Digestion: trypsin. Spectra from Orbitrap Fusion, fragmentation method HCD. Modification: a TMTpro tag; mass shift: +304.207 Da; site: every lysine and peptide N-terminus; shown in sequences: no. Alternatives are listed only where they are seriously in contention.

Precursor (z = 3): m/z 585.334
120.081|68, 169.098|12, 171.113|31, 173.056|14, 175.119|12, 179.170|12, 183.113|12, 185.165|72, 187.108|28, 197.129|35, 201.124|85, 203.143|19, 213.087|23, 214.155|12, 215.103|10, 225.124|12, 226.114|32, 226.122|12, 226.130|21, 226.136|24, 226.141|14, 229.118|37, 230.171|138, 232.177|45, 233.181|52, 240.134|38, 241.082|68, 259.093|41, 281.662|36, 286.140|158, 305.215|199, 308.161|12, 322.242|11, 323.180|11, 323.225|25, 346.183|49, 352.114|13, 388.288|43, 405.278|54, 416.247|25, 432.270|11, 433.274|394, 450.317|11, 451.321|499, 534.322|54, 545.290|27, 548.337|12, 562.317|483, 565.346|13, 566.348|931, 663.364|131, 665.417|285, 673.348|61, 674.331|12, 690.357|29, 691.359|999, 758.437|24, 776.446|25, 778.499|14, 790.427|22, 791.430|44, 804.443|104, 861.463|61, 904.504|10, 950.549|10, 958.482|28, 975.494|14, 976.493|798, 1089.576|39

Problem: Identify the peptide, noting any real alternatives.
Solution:
1) QEELGDLVDK	secure, 99%

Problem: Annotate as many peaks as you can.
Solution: internal LG 171.113; internal GD 173.056; internal VD-CO 187.108; internal DL-CO 201.124; internal VD 215.103; internal DL 229.118; internal EE-H2O 241.082; internal EE 259.093; internal LGD 286.140; cleaved tag 305.215; a1 405.278; b1 433.274; y1 451.321; a2 534.322; b2-NH3 545.290; y2-H2O 548.337; b2 562.317; y2 566.348; a3 663.364; y3 665.417; b3-H2O 673.348; b3-NH3 674.331; b3 691.359; a4 776.446; y4 778.499; b4 804.443; b5 861.463; y6 950.549; b6-H2O 958.482; b6 976.493; b7 1089.576

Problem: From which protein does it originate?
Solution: Huntingtin interacting protein 1 (Hip1, A0ABK0LGQ7), residues 788 to 797.

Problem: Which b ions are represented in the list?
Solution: b1, b2, b3, b4, b5, b6 and b7.

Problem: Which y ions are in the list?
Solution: y1, y2, y3, y4 and y6.

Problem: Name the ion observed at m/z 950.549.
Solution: m/z 950.549 = y6; the last 6 residues (GDLVDK), charge 1+.